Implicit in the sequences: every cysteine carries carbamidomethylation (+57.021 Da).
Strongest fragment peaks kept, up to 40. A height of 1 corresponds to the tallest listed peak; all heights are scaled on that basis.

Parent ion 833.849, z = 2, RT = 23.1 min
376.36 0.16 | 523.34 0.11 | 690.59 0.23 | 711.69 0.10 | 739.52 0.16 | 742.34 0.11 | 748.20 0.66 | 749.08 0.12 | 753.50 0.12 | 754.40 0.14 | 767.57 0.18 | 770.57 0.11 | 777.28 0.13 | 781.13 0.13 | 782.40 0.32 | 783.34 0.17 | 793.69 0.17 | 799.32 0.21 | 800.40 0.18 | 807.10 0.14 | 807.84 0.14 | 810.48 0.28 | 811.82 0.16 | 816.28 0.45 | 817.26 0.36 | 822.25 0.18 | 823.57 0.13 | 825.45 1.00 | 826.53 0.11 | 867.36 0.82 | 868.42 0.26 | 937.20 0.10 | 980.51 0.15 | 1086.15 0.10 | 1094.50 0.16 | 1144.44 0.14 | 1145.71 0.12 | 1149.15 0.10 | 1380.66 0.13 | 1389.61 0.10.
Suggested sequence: ATNGN[+0.9840]NNLGGDDFDNK
Assignment confidence: 0.35
Not ruled out: ATNGNN[+0.9840]NLGGDDFDNK - 0.30; ATN[+0.9840]GNNNLGGDDFDNK - 0.30
Taxon: Eubacterium limosum
Fragment annotation for the leading candidate:
- 376.36: y3
- 523.34: y4
- 753.50: y6
- 810.48: y7
- 867.36: y8
- 980.51: y9
- 1094.50: y10
- 1380.66: y13
- 748.20: y14++
- 1144.44: b12
- 782.40: b8-H2O
- 1389.61: b14-NH3
- 868.42: y8 M+1

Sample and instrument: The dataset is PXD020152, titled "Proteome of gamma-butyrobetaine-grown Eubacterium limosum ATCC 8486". Origin (species): Eubacterium limosum. Proteome of Eubacterium limosum grown on gamma-butyrobetaine to identify enzymes for its demethylation. Four biological replicate cultures were analyzed; comparison to lactate-grown cells comes from earlier datasets. Recorded for this sample: strain: ATCC 8486; genome: CP019962.1; material: cells; treatment: gamma-butyrobetaine as growth substrate; dose: 50 mM; medium: defined anaerobic low salt medium. The digest was prepared with trypsin. Note that the instrument was Orbitrap Fusion. The fragment scans are low resolution (about ±0.5 m/z).